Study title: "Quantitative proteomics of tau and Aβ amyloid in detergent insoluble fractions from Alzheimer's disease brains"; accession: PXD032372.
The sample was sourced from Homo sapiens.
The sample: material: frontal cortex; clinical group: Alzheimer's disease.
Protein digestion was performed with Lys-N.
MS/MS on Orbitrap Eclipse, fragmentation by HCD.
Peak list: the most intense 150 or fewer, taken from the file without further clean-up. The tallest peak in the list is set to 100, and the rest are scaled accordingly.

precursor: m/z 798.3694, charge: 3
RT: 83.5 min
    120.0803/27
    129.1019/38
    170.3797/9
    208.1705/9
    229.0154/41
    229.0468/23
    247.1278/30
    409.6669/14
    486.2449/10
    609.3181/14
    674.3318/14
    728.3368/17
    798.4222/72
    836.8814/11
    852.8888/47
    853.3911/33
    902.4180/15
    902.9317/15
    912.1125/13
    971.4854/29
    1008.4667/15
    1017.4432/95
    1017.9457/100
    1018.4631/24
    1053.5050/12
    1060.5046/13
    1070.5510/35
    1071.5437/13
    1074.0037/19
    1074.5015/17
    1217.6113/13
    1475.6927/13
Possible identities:
- KDKPSGDTAAVFEEGGDVDDLLD, probability 90%
Modified residues: none; Calculated mass: 2392.0918 Da; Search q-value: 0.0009; Source protein: X-ray repair cross-complementing protein 5 (XRCC5, P13010); Protein's organism: Homo sapiens; Observed mass: 2392.086 Da; Stretches of unproven order: K1-A10, G15-D17, L22-D23
Explained peaks: 120.0803: F immonium, 247.1278: y2, 486.2449: b10^2, 609.3181: b12^2, 852.8888: b17^2, 853.3911: b17^2 13C, 902.4180: b18^2, 971.4854: b10, 1017.4432: b20^2, 1017.9457: b20^2 13C, 1053.5050: b11-NH3, 1070.5510: b11, 1074.0037: b21^2, 1074.5015: b21^2 13C, 1217.6113: b12, 1475.6927: b14